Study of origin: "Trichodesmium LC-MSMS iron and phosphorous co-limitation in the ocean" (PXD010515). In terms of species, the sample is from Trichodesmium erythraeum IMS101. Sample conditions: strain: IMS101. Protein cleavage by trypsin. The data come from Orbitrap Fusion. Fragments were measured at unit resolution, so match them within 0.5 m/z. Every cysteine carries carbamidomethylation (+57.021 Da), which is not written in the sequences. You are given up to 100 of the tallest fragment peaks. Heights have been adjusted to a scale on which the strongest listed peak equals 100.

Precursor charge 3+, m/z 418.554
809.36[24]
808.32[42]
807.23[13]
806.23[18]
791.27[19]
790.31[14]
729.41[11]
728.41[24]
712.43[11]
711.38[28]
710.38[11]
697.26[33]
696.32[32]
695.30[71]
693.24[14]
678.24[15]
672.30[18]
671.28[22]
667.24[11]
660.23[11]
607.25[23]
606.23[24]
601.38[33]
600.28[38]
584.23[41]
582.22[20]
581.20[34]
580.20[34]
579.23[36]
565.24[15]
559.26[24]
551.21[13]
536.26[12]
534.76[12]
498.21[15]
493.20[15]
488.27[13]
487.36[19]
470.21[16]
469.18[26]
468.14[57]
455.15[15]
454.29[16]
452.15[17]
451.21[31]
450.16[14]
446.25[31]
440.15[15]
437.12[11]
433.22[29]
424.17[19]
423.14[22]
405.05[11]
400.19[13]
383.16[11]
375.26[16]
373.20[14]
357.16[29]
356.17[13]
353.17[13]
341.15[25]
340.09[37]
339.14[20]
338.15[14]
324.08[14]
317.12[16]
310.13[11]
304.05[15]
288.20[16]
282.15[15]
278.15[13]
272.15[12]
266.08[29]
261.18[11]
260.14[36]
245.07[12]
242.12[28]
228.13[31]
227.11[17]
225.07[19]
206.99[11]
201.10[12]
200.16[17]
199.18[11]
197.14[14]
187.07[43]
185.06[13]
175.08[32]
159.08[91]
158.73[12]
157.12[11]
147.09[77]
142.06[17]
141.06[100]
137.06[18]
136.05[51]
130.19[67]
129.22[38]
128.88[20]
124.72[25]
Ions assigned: 147.09 y1, 260.14 y2, 373.20 y3, 487.36 y4, 600.28 y5, 728.41 y6, 433.22 y7(2+), 187.07 b2, 159.08 a2, 729.41 y6+i
Interpretation: GEDSHQLNLLK
Match confidence: 0.99
Modifications: none
Theoretical neutral mass: 1252.6412 Da
Share of listed intensity explained: 16%
Bond coverage: 8 of 10
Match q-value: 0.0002
From protein: Phytanoyl-CoA dioxygenase (Tery_3102, Q10ZT9)
Location: 265-275
Taxon: Trichodesmium erythraeum